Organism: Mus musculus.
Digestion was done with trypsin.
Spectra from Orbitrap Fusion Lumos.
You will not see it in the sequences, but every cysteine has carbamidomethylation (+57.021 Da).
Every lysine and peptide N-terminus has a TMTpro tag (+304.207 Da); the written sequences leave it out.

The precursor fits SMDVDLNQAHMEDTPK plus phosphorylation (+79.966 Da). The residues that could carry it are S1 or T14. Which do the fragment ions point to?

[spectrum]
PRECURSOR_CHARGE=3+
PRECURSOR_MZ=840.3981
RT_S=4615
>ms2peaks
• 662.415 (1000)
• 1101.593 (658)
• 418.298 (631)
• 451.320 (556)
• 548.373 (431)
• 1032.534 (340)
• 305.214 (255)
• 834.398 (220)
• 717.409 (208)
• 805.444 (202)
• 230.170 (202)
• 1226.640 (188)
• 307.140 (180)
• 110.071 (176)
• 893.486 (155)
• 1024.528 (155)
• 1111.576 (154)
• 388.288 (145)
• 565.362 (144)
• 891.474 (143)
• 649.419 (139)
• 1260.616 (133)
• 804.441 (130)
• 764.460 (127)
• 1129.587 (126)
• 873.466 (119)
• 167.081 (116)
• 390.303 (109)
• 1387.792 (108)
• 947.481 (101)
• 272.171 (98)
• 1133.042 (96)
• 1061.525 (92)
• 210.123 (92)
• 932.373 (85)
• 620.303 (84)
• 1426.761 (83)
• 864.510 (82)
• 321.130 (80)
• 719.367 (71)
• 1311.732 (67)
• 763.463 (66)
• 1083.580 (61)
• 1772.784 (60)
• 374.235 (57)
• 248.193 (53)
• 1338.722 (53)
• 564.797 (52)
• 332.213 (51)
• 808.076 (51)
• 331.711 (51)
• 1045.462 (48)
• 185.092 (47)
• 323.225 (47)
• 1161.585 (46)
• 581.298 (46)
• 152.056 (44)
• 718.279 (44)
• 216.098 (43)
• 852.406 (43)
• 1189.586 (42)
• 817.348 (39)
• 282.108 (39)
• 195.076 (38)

The site turns out to be S1: S(ph)MDVDLNQAHMEDTPK. The modification must be on S1, not on T14, to fit y3 at 649.419, y5 at 893.486 and y6 at 1024.528.

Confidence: 0.99
Matched peaks: 451.320 is y1 | 548.373 is y2 | 305.214 is cleaved tag | 834.398 is p-H2O+++ | 110.071 is imm H | 893.486 is y5 | 1024.528 is y6 | 649.419 is y3 | 1260.616 is b9-H3PO4 | 947.481 is b6-H3PO4 | 1061.525 is b7-H3PO4 | 932.373 is b5 | 620.303 is b3-H3PO4 | 719.367 is b4-H3PO4 | 1772.784 is b13-H3PO4 | 1045.462 is b6 | 1161.585 is y7 | 581.298 is y7++ | 718.279 is b3 | 1189.586 is b8-H3PO4 | 817.348 is b4